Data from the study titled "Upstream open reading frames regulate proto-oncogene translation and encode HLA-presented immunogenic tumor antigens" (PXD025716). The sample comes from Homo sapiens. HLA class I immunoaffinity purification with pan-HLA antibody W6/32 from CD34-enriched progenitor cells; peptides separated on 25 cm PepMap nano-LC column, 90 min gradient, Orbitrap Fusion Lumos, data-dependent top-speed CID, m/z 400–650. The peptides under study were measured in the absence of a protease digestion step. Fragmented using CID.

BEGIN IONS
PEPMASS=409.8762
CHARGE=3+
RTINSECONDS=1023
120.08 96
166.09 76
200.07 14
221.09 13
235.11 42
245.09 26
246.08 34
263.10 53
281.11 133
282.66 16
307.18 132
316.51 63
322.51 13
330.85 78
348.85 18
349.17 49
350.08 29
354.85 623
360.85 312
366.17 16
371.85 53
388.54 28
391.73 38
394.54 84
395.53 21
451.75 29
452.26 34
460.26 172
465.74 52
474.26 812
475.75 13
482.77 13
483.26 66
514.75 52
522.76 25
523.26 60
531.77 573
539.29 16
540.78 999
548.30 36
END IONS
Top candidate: HRNRVFHDF
Probability: 0.90
Modified residues: none
Calculated monoisotopic mass: 1226.6057 Da
Matched intensity: 38%
Cleavages seen: 3 of 8
Protein match: Probable ATP-dependent RNA helicase DDX6 (DDX6, P26196)
Residues: 372-380
Protein's organism: Homo sapiens
Precursor neutral mass: 1226.607 Da
Stretches of unproven order: H1-R4, V5-H7
Peak labels: b(7)^2 474.26 | b(8)^2 531.77 | y(2) 281.11 | Imm-F 120.08 | y(1) 166.09 | b(8)-NH3^2 523.26 | y(2)-H2O 263.10 | b(7)-NH3^2 465.74 | b(8)-H2O^2 522.76 | b(4)^2 282.66